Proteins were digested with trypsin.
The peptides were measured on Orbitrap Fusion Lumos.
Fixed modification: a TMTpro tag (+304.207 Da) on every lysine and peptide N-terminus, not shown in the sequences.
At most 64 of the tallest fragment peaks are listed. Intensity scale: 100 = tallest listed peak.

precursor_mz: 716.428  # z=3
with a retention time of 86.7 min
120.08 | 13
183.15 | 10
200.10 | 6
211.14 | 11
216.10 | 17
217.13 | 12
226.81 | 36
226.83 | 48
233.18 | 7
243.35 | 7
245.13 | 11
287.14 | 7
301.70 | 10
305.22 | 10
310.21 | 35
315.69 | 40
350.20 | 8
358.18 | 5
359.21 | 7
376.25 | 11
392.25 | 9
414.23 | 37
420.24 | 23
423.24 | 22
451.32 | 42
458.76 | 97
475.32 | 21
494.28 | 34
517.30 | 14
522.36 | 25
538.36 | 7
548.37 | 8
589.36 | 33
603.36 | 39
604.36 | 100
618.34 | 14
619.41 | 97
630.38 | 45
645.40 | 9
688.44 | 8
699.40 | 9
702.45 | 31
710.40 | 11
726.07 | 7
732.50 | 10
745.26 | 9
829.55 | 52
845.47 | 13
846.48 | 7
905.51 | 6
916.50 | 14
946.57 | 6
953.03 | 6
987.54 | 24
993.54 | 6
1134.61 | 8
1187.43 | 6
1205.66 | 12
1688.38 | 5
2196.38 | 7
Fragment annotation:
* 451.32 = y(1) +K
* 522.36 = y(2) +A
* 619.41 = y(3) +P
* 310.21 = y(3)++
* 732.50 = y(4) +L
* 829.55 = y(5) +P
* 420.24 = b(1) +D
* 517.30 = b(2) +P
* 630.38 = b(3) +I
* 845.47 = b(5) +SQ
* 916.50 = b(6) +A
* 987.54 = b(7) +A
* 1134.61 = b(8) +F
* 1205.66 = b(9) +A
* 301.70 = y(3)-NH3++
* 699.40 = b(4)-H2O
* 392.25 = a(1)
* 287.14 = internal SQA
* 120.08 = imm. F
* 305.22 = tag ion
Sequence: DPISQAAFALPLPAK
How sure: secure
Modifications: only the fixed ones; Elemental formula: C88[13C]14H165N19[15N]4O26; Calculated mass: 2146.2647 Da; Explained intensity: 38%; Bonds covered: 13 of 14; Precursor neutral mass: 2146.262 Da